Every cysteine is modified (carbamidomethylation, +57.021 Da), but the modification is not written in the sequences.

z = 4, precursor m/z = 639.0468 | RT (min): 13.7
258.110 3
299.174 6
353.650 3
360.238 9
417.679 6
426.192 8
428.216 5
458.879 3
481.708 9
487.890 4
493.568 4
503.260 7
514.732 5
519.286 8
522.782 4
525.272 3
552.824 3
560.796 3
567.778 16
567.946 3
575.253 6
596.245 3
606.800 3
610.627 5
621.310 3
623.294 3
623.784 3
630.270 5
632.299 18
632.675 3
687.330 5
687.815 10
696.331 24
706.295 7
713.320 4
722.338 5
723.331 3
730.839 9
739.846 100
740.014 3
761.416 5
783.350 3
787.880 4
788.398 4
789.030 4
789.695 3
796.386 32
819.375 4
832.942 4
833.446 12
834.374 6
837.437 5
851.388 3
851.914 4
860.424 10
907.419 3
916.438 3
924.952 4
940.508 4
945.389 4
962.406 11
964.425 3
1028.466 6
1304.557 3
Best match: VAQEM(+15.99)MQQISQEETTGDRDGKR, probability 0.80 / VAQEMM(+15.99)QQISQEETTGDRDGKR, probability 0.15
Localization is not certain.
Protein: DNA-directed RNA polymerase subunit beta' (rpoC, Q1D7U2) | Species: Myxococcus xanthus | Observed mass: 2552.158 Da
Fragment ions (best match):
258.110 3 int QE
299.174 6 b3
353.650 3 unassigned
360.238 9 y3
417.679 6 unassigned
426.192 8 unassigned
428.216 5 b4
458.879 3 unassigned
481.708 9 unassigned
487.890 4 unassigned
493.568 4 y13³⁺
503.260 7 y9²⁺
514.732 5 unassigned
519.286 8 unassigned
522.782 4 unassigned
525.272 3 unassigned
552.824 3 unassigned
560.796 3 unassigned
567.778 16 y10²⁺
567.946 3 unassigned
575.253 6 b5
596.245 3 unassigned
606.800 3 unassigned
610.627 5 unassigned
621.310 3 unassigned
623.294 3 y11-H2O²⁺
623.784 3 y11-NH3²⁺
630.270 5 unassigned
632.299 18 y11²⁺
632.675 3 unassigned
687.330 5 y12-H2O²⁺
687.815 10 y12-NH3²⁺
696.331 24 y12²⁺
706.295 7 b6
713.320 4 unassigned
722.338 5 unassigned
723.331 3 unassigned
730.839 9 y13-H2O²⁺
739.846 100 y13²⁺
740.014 3 unassigned
761.416 5 unassigned
783.350 3 unassigned
787.880 4 y14-NH3²⁺
788.398 4 unassigned
789.030 4 unassigned
789.695 3 unassigned
796.386 32 y14²⁺
819.375 4 unassigned
832.942 4 unassigned
833.446 12 unassigned
834.374 6 unassigned
837.437 5 unassigned
851.388 3 unassigned
851.914 4 y15-NH3²⁺
860.424 10 y15²⁺
907.419 3 unassigned
916.438 3 unassigned
924.952 4 unassigned
940.508 4 unassigned
945.389 4 b8-NH3
962.406 11 b8
964.425 3 unassigned
1028.466 6 unassigned
1304.557 3 unassigned

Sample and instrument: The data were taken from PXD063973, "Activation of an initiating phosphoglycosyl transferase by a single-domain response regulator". Species of origin: Myxococcus xanthus DK 1622. Experimental condition: strain: DK1622 background; material: cells. Proteins were proteolysed with trypsin. Acquired on Orbitrap Exploris 480 with HCD.